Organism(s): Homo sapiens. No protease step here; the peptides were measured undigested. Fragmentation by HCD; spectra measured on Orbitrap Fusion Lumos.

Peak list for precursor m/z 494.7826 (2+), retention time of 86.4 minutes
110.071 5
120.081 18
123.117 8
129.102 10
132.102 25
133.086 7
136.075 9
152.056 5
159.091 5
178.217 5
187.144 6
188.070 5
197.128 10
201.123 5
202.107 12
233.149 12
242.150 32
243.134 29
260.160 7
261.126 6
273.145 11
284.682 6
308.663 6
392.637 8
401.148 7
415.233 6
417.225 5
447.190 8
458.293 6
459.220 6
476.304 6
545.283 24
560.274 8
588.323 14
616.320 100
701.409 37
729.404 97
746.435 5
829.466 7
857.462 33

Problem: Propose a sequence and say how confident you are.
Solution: [Acetyl]-AFRQALQL
Confidence in the match: 0.99

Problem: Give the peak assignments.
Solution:
  132.10 y1
  260.16 y2
  261.13 b2
  417.23 b3
  545.28 b4
  273.15 b4^2
  616.32 b5
  308.66 b5^2
  729.40 b6
  857.46 b7
  242.15 y2-18
  243.13 y2-17
  588.32 a5
  701.41 a6
  829.47 a7
  120.08 imm(F)

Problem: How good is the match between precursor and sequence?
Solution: Theoretical m/z 494.7824; mass error +0.5 ppm.

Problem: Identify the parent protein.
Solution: Serine/threonine-protein phosphatase PGAM5, mitochondrial (PGAM5, Q96HS1), residues 2 to 9.

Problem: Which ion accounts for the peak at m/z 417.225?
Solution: The peak at m/z 417.225 is the ion b3, which here means the first 3 residues (AFR), charge 1+.

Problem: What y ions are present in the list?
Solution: y1 and y2.